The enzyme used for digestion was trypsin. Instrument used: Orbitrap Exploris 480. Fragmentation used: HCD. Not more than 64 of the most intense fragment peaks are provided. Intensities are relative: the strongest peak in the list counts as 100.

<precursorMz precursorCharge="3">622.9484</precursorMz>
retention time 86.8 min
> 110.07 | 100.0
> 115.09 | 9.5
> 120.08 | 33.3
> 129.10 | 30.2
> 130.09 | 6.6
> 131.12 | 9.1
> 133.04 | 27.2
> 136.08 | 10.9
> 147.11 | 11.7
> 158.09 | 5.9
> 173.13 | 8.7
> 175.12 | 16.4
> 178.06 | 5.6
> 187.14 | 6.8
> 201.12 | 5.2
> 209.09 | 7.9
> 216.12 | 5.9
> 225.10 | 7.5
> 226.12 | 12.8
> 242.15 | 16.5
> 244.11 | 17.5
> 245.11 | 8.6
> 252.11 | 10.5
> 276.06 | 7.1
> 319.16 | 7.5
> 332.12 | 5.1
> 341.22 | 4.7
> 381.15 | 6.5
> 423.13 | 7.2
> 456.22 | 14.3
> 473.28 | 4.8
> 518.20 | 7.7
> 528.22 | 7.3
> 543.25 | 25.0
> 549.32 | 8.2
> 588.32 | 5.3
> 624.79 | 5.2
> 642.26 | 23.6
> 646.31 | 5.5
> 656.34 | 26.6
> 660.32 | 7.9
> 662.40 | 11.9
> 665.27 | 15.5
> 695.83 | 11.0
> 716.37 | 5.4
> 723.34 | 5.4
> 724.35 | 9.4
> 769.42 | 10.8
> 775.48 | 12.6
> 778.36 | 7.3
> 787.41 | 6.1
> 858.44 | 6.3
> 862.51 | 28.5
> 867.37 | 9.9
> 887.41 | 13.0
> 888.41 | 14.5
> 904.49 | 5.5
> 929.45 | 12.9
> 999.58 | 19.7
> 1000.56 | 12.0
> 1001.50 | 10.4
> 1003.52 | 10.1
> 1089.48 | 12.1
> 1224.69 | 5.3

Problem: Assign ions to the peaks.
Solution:
| m/z | ion |
|---|---|
| 110.07 | imm. H |
| 120.08 | imm. F |
| 129.10 | y1-H2O |
| 130.09 | y1-NH3 |
| 133.04 | imm. C(cam) |
| 147.11 | y1 |
| 226.12 | b2-NH3 |
| 245.11 | y2-NH3 |
| 319.16 | y3 |
| 423.13 | internal DC(cam)F |
| 456.22 | y4 |
| 518.20 | b4 |
| 543.25 | y5 |
| 656.34 | y6 |
| 665.27 | b5 |
| 769.42 | y7 |
| 778.36 | b6 |
| 929.45 | y8 |
| 1089.48 | y9 |

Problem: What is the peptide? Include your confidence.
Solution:
  NKDC(cam)FIC(cam)C(cam)ILSHGDK, 0.99
Looks chimeric with: HNEFNPQHSLLVQFR (3+, m/z 622.65): y1 175.12, b2 252.11, b3 381.15, b4 528.22, y4 549.32, b5 642.26, y5 662.40, y6 775.48, y7 862.51, b7 867.37, y8 999.58, y10 1224.69